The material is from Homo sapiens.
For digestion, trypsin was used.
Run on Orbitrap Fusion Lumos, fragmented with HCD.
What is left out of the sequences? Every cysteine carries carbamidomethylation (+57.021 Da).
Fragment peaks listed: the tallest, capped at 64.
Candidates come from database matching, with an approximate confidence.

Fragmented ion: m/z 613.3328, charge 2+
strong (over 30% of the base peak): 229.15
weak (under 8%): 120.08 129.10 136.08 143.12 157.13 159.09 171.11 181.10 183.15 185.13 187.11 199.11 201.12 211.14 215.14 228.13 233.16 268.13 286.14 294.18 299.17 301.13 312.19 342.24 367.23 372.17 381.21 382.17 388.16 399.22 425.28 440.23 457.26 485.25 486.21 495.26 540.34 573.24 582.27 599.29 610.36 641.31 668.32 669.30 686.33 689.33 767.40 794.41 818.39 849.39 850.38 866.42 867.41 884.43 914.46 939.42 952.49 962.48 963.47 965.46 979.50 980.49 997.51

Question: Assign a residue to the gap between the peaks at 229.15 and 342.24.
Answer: Here the gap is 113.09, a match for leucine or isoleucine (L/I) with its residue mass of 113.08.

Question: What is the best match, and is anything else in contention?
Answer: {"INAWNSPTLPI": "99%"}

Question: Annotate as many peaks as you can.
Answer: 159.09 imm. W | 171.11 int PT-CO | 181.10 int PT-H2O | 199.11 int PT | 211.14 y2-H2O | 215.14 int TL | 228.13 b2 | 229.15 y2 | 268.13 int SPT-H2O | 286.14 int SPT | 294.18 int PTL-H2O | 299.17 b3 | 301.13 int WN | 312.19 int PTL | 342.24 y3 | 372.17 int NAW | 388.16 int WNS | 399.22 int SPTL | 425.28 y4-H2O | 457.26 a4 | 485.25 b4 | 486.21 int NAWN | 540.34 y5 | 582.27 b5-NH3 | 599.29 b5 | 668.32 b6-H2O | 669.30 b6-NH3 | 686.33 b6 | 866.42 b8-H2O | 884.43 b8 | 979.50 b9-H2O | 980.49 b9-NH3 | 997.51 b9

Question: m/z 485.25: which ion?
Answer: The signal at m/z 485.25 is annotated b4: the first 4 residues (INAW), charge 1+.

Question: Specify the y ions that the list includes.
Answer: y2, y3 and y5.

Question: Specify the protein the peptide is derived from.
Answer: UDP-glucose 6-dehydrogenase (UGDH, O60701), residues 42 to 52.

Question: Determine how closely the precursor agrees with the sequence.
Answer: Calculated m/z 613.3324 implies an error of +0.6 ppm.